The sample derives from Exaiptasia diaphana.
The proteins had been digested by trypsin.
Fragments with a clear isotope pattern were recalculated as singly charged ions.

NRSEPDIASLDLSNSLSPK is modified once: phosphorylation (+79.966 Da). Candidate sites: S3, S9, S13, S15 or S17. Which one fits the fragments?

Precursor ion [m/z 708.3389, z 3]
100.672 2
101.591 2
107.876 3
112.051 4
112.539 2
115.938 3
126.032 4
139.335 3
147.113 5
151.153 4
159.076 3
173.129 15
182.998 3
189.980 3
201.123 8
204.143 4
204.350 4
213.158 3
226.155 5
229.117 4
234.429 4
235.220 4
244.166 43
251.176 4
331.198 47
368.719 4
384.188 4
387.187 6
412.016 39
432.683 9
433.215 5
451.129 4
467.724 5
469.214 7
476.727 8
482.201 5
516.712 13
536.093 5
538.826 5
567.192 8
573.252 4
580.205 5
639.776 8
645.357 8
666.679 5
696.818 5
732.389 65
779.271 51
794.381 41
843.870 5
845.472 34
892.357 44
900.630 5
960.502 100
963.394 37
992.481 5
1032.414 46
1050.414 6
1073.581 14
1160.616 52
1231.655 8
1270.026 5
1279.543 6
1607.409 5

Placement on S3 fits b6 at 779.271, b7 at 892.357 and y11 at 1160.616; placement on S9 does not. Checked against y7 at 732.389, y9 at 960.502 and y11 at 1160.616: S3 fits, no fit for S13. Modification at S3 explains y7 at 732.389, y9 at 960.502 and y11 at 1160.616; modification at S15 does not. Modification site S3, peptide NRS[Phospho]EPDIASLDLSNSLSPK.

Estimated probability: 99%
Annotation:
y1	147.113
AS internal	159.076
SL-CO internal	173.129
SL internal	201.123
y2-H2O	226.155
DI internal	229.117
y2	244.166
y3	331.198
DIAS internal	387.187
b8-H3PO4++	433.215
b4-H3PO4	469.214
b9-H3PO4++	476.727
b8++	482.201
b9-H2O++	516.712
b4	567.192
b10-H2O++	573.252
b11++	639.776
y6	645.357
y7	732.389
b6	779.271
b7-H3PO4	794.381
y8	845.472
b7	892.357
y9	960.502
b8	963.394
b9-H2O	1032.414
y10	1073.581
y11	1160.616
y12	1231.655